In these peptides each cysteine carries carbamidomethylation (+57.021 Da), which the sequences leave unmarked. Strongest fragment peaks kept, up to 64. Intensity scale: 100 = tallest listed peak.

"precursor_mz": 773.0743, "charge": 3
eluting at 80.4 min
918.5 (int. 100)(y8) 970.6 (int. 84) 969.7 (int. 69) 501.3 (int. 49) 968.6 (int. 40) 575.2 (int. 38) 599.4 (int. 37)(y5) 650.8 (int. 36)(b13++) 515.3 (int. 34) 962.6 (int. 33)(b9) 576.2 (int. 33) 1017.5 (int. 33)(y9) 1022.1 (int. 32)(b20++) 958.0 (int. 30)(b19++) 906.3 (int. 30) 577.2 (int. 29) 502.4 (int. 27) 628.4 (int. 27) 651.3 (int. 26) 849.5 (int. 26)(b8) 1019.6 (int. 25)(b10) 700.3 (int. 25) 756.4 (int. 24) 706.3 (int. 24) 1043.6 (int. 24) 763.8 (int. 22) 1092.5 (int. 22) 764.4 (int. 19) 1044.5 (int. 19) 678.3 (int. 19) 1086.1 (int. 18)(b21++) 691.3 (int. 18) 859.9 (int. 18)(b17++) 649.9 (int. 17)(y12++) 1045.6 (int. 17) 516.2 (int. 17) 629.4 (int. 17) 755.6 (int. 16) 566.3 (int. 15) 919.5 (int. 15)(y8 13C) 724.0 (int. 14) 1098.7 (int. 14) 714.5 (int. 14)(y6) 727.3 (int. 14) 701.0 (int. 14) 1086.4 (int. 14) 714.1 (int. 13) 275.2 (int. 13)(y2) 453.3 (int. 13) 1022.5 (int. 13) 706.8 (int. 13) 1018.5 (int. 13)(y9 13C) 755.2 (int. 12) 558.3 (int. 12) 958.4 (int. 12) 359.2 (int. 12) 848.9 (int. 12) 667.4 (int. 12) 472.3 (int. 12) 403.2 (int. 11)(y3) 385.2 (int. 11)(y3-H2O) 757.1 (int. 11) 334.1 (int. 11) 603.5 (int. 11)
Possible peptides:
1. AVHNVNTIIGPALVGM[Oxidation]DPVQQK [firm]
Theoretical neutral mass: 2316.2260 Da | Error: -10.7 ppm | Share of listed intensity explained: 32% | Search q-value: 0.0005 | Precursor neutral mass: 2316.201 Da

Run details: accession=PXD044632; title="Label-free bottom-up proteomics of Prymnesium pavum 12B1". This one is from Prymnesium parvum. The digesting enzyme was trypsin. Acquired on Orbitrap Fusion with CID. Fragments were measured at unit resolution, so match them within 0.5 m/z.